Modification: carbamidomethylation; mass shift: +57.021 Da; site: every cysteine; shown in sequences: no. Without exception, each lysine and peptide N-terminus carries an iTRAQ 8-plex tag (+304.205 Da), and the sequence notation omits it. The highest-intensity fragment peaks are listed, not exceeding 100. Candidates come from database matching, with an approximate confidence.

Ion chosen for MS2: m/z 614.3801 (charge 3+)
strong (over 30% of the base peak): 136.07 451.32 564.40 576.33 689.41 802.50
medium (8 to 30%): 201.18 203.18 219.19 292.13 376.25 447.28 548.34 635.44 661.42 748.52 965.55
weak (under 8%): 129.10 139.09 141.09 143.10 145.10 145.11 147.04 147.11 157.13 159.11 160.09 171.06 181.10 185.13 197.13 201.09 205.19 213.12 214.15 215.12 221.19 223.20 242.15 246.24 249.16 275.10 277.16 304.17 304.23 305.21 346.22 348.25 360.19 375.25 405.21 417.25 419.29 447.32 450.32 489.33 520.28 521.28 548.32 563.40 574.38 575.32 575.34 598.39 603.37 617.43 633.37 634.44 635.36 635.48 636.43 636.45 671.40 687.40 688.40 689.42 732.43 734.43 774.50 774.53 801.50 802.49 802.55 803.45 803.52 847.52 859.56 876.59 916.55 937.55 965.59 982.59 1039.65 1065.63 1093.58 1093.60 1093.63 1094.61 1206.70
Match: AAEILYQLALK (99%)
Mods: only the fixed ones
Elemental formula: C72[13C]14H145N19[15N]2O22
Mass error: -5.4 ppm
Matched intensity: 70%
Bonds covered: 10 of 10
Protein: Alpha-mannosidase 2 (Man2a1, P27046)
Position in protein: 526-536
Species: Mus musculus
Observed mass: 1840.118 Da
Order not fixed by the main ion series: none
Identified fragments: 451.32 y1, 564.40 y2, 635.44 y3, 748.52 y4, 876.59 y5, 1039.65 y6, 376.25 b1, 447.28 b2, 576.33 b3, 689.41 b4, 802.50 b5, 965.55 b6, 1093.63 b7, 1206.70 b8, 617.43 y3-H2O, 859.56 y5-NH3, 671.40 b4-H2O, 348.25 a1, 419.29 a2, 548.34 a3, 661.42 a4, 774.50 a5, 157.13 int LA-CO, 185.13 int LA, 201.09 int AE, 214.15 int QL-CO, 242.15 int QL, 292.13 int YQ, 405.21 int LYQ, 136.07 imm(Y), 305.21 whole tag

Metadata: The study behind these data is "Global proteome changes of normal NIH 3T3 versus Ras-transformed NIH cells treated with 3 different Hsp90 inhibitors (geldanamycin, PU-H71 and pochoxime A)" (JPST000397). This one is from Mus musculus. Recorded for this sample: material: cultured fibroblast cells; time: 24 h treatment; medium: DMEM with 10% fetal bovine serum; mixed in run: normal NIH-3T3 and Ras-transformed NIH-3T3 cells treated with vehicle (DMSO), geldanamycin, PU-H71 or pochoxime A. The peptides result from digestion with trypsin. The data come from TripleTOF 5600.